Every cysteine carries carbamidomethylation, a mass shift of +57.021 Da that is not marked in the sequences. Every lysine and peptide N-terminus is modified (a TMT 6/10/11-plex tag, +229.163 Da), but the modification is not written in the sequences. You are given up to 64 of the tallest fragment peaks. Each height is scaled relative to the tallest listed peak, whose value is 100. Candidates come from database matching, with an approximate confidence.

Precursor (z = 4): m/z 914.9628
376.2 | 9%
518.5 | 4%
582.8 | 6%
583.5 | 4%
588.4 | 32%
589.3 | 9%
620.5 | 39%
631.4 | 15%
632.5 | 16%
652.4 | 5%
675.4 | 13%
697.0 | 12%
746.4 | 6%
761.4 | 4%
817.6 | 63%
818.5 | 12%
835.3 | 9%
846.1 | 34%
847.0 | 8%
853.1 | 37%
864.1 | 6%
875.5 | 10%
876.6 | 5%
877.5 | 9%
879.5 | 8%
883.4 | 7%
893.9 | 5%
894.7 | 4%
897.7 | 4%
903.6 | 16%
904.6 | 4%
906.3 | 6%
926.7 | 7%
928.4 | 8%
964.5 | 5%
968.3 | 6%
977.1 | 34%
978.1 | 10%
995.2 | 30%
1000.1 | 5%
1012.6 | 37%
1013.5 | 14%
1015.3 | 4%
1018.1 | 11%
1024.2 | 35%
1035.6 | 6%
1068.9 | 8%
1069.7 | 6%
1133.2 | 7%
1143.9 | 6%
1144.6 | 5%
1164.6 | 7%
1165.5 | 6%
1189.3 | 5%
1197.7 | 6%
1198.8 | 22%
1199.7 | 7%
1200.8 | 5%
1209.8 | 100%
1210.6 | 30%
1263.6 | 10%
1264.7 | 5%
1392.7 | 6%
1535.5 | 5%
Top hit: no reliable match

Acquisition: Taxonomy: Homo sapiens. Recorded for this sample: material: formalin-fixed paraffin-embedded tumour tissue; clinical group: soft tissue sarcoma; mixed: 10 sarcoma patient samples plus pooled reference; fraction: high-pH fraction 05. The digesting enzyme was trypsin. The spectra come from Orbitrap Fusion Lumos, and fragmentation was by CID. Fragments were measured at unit resolution, so match them within 0.5 m/z.